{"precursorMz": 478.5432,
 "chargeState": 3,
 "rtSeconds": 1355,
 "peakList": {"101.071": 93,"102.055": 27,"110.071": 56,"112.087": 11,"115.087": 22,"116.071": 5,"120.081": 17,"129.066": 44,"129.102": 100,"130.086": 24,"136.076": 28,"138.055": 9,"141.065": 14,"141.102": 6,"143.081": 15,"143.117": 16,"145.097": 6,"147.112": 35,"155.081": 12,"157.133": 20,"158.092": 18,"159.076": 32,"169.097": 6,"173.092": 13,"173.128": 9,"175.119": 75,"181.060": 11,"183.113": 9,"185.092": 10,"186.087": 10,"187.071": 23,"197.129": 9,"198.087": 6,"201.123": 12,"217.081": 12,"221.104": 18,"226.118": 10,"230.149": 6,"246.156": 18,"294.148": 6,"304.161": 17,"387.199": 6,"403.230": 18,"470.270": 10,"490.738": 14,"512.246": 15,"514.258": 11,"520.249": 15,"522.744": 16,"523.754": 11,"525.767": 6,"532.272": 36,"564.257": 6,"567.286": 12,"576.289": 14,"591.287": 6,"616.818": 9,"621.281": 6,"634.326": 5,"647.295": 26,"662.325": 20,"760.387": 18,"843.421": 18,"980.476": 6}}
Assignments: 101.071 is a2, 102.055 is immonium E, 110.071 is immonium H, 112.087 is immonium R-NH3, 129.066 is b2, 158.092 is y1-NH3, 175.119 is y1, 304.161 is y2, 403.230 is y3, 514.258 is y4-H2O, 522.744 is y8²⁺, 532.272 is y4, 647.295 is y5, 760.387 is y6, 843.421 is y7-CH4SO, 980.476 is y8-CH4SO
Candidates, best first:
#1 GANM[+15.9949]HM[+15.9949]LDEVER: 99%
Modified residues: oxidation on M4 and oxidation on M6; Theoretical neutral mass: 1432.6075 Da; Error: +0.2 ppm; Intensity explained: 41%; Cleavages seen: 8 of 11; Measured neutral mass: 1432.608 Da; Residues the ladder does not order: G1-A2, N3-M4, H5-M6

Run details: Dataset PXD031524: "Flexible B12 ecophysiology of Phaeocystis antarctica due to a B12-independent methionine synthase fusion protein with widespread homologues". The sample was taken from Phaeocystis antarctica. The digest was prepared with trypsin. Acquired on Q Exactive.